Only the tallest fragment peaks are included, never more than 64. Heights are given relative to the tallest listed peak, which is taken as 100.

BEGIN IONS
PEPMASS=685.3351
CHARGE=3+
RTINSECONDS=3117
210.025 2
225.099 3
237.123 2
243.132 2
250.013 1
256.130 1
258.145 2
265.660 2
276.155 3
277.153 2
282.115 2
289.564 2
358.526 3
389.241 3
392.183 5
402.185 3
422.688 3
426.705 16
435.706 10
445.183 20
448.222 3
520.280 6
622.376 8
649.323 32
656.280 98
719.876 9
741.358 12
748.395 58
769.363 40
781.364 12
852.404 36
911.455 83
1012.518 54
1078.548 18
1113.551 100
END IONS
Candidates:
- HSGYPGGLTATTYVEMLEK, 99%
Precursor error: +0.4 ppm; Bonds covered: 12 of 18; Protein: Large ribosomal subunit protein uL13 (rplM, A0AAI8ZK80); Position in protein: 78-96; Observed mass: 2052.983 Da
Annotation: 276.155 (y2); 389.241 (y3); 520.280 (y4); 649.323 (y5); 748.395 (y6); 911.455 (y7); 1113.551 (y9); 225.099 (b2); 445.183 (b4); 656.280 (b7); 769.363 (b8); 435.706 (b9²⁺); 258.145 (y2-H2O); 852.404 (b9-H2O); 426.705 (b9-H2O²⁺); 243.132 (int. LE); 392.183 (int. YVE)

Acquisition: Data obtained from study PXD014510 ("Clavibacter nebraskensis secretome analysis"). In terms of species, the sample is from Clavibacter nebraskensis NCPPB 2581. Secretomes of a highly aggressive and a weakly aggressive Clavibacter nebraskensis strain were compared after growth in host (corn) and non-host (tomato) xylem sap. The design crosses two strains with two xylem sap media, with biological replicates, analysed by bottom-up proteomics. Protein cleavage by trypsin. The measurements were made on Q Exactive.